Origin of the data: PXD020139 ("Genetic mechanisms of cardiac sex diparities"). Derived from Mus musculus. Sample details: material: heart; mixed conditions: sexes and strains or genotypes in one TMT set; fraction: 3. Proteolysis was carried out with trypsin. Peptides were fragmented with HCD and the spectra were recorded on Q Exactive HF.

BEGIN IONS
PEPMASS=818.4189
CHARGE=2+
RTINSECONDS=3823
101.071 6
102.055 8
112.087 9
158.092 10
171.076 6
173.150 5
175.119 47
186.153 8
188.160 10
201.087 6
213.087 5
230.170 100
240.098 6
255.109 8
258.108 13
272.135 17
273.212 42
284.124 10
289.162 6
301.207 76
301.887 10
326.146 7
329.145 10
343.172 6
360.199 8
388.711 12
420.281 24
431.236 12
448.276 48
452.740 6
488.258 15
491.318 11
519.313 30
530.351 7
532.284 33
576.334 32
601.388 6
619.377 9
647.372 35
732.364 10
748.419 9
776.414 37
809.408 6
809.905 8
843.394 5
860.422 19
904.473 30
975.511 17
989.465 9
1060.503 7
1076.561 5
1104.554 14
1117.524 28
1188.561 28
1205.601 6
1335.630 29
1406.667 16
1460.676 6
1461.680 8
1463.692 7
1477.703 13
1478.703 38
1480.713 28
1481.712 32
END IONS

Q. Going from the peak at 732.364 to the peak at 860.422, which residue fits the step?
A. Measured gap 128.058 versus residue mass 128.059: a match to glutamine (Q).

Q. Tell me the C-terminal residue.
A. Arginine, written R.

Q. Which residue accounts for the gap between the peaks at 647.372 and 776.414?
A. Delta = 129.042; match: glutamate (E) (residue mass 129.043).

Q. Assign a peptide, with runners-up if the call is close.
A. [+229.1629]-AFAGAEQAETAANR
P(correct): 99%

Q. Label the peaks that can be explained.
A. cleaved tag (230.170); b1 (301.207); b2 (448.276); y1 (175.119); a1 (273.212); b6 (776.414); b5 (647.372); y5 (532.284); b4 (576.334); b7 (904.473); b3 (519.313); y13 (1335.630); y11 (1117.524); y12 (1188.561); a2 (420.281); y8 (860.422); b8 (975.511); y2-NH3 (272.135); b9 (1104.554); internal EQ (258.108); y4 (431.236); a3 (491.318); internal AEQ (329.145); y7 (732.364); y1-NH3 (158.092); y9 (989.465); imm. R-NH3 (112.087); a6 (748.419); a5 (619.377); y3 (360.199); imm. E (102.055); precursor-NH3++ (809.905); y10 (1060.503); y3-NH3 (343.172); b10 (1205.601); internal EQ-H2O (240.098); imm. Q (101.071); y2 (289.162); internal AE (201.087); precursor-H2O++ (809.408); y8-NH3 (843.394); a9 (1076.561)

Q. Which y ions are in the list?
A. y1, y2, y3, y4, y5, y7, y8, y9, y10, y11, y12 and y13.